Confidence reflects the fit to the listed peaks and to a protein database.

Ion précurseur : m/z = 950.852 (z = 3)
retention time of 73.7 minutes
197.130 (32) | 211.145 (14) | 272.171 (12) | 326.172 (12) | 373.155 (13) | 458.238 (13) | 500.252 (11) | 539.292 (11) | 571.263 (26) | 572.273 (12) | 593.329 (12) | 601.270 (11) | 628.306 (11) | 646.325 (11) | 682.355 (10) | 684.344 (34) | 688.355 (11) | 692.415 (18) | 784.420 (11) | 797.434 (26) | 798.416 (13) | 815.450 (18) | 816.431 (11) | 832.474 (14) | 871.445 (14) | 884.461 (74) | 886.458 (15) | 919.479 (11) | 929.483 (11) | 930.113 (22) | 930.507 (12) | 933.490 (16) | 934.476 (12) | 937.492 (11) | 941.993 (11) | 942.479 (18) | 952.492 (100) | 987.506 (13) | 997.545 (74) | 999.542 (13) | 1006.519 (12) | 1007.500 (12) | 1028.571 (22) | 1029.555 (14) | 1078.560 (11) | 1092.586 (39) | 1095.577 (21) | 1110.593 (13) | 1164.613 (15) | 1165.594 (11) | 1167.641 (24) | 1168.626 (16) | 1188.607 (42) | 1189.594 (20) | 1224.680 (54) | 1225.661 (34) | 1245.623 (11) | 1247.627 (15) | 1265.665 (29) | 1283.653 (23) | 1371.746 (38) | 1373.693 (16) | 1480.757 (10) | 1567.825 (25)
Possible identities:
* VPIPWVSGTSASTPVFGGILSLINEH(+15.99)R | 35%
Precursor neutral mass: 2849.534 Da
Labelled peaks:
884.461	y7
997.545	y8
1224.680	y11
1371.746	y12
684.344	y5
197.130	b2
1265.665	b13-18
797.434	y6
571.263	y4
1167.641	y10
1283.653	b13
1095.577	b11
692.415	b6
1164.613	b12-18
458.238	int. PVFGG
1006.519	b10-18
628.306	int. PWVSGT
784.420	y14(2+)

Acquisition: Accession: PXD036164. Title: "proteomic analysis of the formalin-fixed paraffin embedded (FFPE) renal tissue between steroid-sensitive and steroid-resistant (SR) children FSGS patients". Source species: Homo sapiens. The sample: material: kidney biopsy, formalin-fixed paraffin-embedded; clinical group: focal segmental glomerulosclerosis (children). The digesting enzyme was trypsin. Note that the data were acquired on Q Exactive HF with HCD fragmentation.